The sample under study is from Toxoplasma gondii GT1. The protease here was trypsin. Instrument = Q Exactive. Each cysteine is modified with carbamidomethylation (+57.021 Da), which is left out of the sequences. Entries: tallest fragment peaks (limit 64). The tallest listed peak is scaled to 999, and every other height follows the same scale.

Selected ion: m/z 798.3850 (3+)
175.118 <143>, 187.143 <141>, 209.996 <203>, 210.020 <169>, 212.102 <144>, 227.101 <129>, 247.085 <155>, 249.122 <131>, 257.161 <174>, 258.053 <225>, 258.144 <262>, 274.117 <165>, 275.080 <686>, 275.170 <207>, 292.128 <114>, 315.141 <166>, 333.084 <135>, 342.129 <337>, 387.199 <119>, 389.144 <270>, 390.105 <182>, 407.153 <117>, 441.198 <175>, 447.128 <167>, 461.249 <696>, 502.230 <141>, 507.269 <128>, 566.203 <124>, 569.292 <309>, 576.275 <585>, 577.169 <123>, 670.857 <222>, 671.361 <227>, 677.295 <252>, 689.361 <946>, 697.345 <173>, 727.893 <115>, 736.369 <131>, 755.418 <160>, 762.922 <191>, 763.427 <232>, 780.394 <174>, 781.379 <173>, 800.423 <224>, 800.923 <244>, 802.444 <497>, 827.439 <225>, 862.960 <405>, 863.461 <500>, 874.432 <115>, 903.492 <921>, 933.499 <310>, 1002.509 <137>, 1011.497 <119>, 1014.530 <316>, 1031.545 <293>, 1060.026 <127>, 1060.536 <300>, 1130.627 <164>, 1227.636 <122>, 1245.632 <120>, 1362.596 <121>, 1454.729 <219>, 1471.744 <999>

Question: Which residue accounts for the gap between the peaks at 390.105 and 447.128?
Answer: The gap amounts to 57.023; the matching residue is glycine (G) at residue mass 57.021.

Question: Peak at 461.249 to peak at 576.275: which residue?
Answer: They sit 115.026 apart, and that matches aspartate (D) (residue mass 115.027).

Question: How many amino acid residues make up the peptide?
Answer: 20 amino acid residues.

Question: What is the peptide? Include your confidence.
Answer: NCDGFSIKPEDVQTILDWQK 0.99

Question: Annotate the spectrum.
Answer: y12 = 1471.744, y5 = 689.361, y7 = 903.492, y3 = 461.249, b2 = 275.080, y4 = 576.275, y6 = 802.444, int(PED) = 342.129, y8-NH3 = 1014.530, y18++ M+1 = 1060.536, y8 = 1031.545, y2-NH3 = 258.144, y13++ M+1 = 800.923, y5-H2O = 671.361, b2-NH3 = 258.053, y13++ = 800.423, y12-NH3 = 1454.729, y2 = 275.170, b3 = 390.105, int(PEDV) = 441.198, y2-H2O = 257.161, b4 = 447.128, int(WQ) = 315.141, int(GFS-H2O) = 274.117, y9 = 1130.627, a2 = 247.085, y17++ = 1002.509, int(CDG) = 333.084, y12++ = 736.369, int(PE) = 227.101, y8-H2O++ = 507.269, y18++ = 1060.026, b5-NH3 = 577.169, y10-H2O = 1227.636, b12 = 1362.596, y10 = 1245.632, int(DGFS) = 407.153, int(GFS) = 292.128

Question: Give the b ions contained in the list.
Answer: b2, b3, b4 and b12.

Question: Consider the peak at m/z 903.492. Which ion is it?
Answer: The peak at m/z 903.492 comes from y7, that is, the last 7 residues (TILDWQK), charge 1+.

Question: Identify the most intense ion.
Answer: The signal at m/z 1471.744 is annotated y12: the last 12 residues (PEDVQTILDWQK), charge 1+.